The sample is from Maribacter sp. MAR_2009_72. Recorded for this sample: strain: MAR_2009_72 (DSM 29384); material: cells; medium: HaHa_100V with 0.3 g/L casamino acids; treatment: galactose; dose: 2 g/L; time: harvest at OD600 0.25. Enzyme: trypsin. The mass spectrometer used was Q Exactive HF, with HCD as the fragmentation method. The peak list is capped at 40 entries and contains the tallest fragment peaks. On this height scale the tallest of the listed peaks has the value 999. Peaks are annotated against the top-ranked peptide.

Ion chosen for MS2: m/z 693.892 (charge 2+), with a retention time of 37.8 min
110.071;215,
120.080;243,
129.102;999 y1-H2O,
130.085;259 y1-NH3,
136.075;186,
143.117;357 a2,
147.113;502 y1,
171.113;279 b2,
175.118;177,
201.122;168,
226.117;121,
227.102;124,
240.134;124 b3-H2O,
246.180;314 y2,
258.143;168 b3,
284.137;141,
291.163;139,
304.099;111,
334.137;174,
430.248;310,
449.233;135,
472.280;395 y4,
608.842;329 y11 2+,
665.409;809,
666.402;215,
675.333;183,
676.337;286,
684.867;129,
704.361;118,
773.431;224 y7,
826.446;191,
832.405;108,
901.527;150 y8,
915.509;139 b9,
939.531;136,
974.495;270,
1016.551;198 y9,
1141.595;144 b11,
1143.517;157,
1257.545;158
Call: AVSLDKSTLPEVK
Confidence: 99%
Modified residues: none; Chemical formula: C61H107N15O21; Calculated monoisotopic mass: 1385.7766 Da; Backbone bonds with an ion: 8 of 12; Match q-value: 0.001; Neutral mass: 1385.769 Da; Cleavage: one end was not made by the enzyme; Residues the ladder does not order: A1-V2, S7-L9, P10-E11